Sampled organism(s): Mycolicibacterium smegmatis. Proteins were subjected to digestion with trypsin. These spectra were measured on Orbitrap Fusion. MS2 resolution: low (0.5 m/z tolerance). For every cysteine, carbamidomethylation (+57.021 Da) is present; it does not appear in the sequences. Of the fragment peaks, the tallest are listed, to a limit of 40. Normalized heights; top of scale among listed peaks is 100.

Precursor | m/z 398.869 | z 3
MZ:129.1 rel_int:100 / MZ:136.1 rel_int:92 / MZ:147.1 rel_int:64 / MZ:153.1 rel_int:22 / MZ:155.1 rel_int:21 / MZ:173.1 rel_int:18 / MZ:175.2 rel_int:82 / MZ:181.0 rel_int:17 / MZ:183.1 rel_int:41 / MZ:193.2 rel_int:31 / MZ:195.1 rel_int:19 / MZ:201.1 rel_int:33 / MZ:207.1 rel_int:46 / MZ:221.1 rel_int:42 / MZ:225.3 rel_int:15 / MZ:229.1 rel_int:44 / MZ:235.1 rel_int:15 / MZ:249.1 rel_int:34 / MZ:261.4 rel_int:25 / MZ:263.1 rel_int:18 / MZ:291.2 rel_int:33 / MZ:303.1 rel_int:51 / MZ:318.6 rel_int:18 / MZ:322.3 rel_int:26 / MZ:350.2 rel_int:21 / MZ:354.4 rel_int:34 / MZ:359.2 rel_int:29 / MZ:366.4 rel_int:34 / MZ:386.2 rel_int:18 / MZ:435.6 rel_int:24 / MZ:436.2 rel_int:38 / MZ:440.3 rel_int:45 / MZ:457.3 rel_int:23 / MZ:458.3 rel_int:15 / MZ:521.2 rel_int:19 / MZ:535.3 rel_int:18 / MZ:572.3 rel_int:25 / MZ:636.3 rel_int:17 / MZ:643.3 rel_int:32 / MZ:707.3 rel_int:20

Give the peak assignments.
ion	m/z
Imm-Y	136.1
y1	175.2
y2	303.1
y6 2+	354.4
y7 3+	291.2
y4 2+	261.4
y7 2+	435.6
y6	707.3
y4	521.2
b2-NH3	195.1
y5 2+	318.6
y5	636.3

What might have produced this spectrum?
NPLYADAM(ox)KR
Conf.: confident

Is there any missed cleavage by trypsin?
Yes; the enzyme missed 1, after K9.

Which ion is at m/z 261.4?
The peak at m/z 261.4 is y4 2+: the last 4 residues (AMKR), charge 2+.

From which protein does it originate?
Beta-ketoadipyl CoA thiolase (MSMEG_5273, A0R2Y1), residues 136 to 145.

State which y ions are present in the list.
y1, y2, y4, y5, y6 and y7.